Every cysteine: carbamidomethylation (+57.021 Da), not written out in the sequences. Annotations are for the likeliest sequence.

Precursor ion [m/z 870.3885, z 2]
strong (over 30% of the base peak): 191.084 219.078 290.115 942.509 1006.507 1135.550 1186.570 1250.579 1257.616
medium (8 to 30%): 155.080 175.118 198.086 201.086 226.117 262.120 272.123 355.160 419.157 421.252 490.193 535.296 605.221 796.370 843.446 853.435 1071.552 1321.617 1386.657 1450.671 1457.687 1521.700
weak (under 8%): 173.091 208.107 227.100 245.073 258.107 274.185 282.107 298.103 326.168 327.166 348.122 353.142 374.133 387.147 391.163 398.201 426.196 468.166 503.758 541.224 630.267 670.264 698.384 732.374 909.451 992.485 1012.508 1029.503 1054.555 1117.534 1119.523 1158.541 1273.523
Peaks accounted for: 155.080: b2-CH4SO | 173.091: internal AE-CO | 175.118: y1 | 191.084: a2 | 201.086: internal AE | 219.078: b2 | 226.117: b3-CH4SO | 262.120: a3 | 272.123: internal AAE | 274.185: y2 | 290.115: b3 | 355.160: b4-CH4SO | 391.163: a4 | 419.157: b4 | 421.252: y3 | 426.196: b5-CH4SO | 490.193: b5 | 503.758: y8++ | 541.224: b6-CH4SO | 605.221: b6 | 796.370: y6 | 909.451: y7 | 1006.507: y8 | 1117.534: y9-H2O | 1135.550: y9 | 1250.579: y10 | 1321.617: y11 | 1450.671: y12 | 1521.700: y13
Candidate peptides:
1. M[+15.9949]AAEADEPLEMN[+0.9840]FVR [toss-up]

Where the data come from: Proteolysis was carried out with trypsin. Precursors were fragmented using HCD; instrument: Q Exactive.